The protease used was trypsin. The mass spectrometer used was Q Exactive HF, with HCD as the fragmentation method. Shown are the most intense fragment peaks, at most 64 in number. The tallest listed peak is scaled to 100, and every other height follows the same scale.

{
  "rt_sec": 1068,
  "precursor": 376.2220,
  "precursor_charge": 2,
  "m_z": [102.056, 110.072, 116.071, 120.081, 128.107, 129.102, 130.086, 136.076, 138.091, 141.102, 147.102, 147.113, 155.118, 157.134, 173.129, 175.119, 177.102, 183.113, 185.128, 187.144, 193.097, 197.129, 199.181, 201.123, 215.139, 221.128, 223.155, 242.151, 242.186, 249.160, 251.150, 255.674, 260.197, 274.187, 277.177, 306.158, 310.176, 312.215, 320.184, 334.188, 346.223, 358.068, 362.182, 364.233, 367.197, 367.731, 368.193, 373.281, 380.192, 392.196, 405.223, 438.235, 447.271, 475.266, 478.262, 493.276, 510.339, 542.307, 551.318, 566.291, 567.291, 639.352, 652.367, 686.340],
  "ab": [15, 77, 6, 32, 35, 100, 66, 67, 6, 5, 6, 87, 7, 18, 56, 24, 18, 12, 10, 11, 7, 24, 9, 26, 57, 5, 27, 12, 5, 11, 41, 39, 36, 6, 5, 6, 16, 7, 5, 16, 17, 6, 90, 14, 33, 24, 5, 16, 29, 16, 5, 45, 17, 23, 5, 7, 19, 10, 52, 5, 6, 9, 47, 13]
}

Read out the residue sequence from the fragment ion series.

The precursor m/z of 376.2220 at charge 2+ translates to a neutral mass of 750.429 Da.

The y ions, taken from the C-terminus, build up from water plus a proton (19.018):
y1 147.113: +128.095 = K
y2 310.176: +163.063 = Y
y3 367.197: +57.021 = G
y4 438.235: +71.038 = A
y5 551.318: +113.083 = L/I
y6 652.367: +101.049 = T
What remains between the final y ion and the whole peptide (MH+)? 99.07 = V

The matched peptide is VTLAGYK, calculated mass 750.428 Da. The ladders do not distinguish L from I.

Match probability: 0.99
Peak annotations:
y1-H2O	129.102
y1	147.113
imm. Y	136.076
y1-NH3	130.086
a2	173.129
y5	551.318
y6	652.367
y4	438.235
y3	367.197
b2	201.123
y2	310.176
int. LAG	242.151
b2-H2O	183.113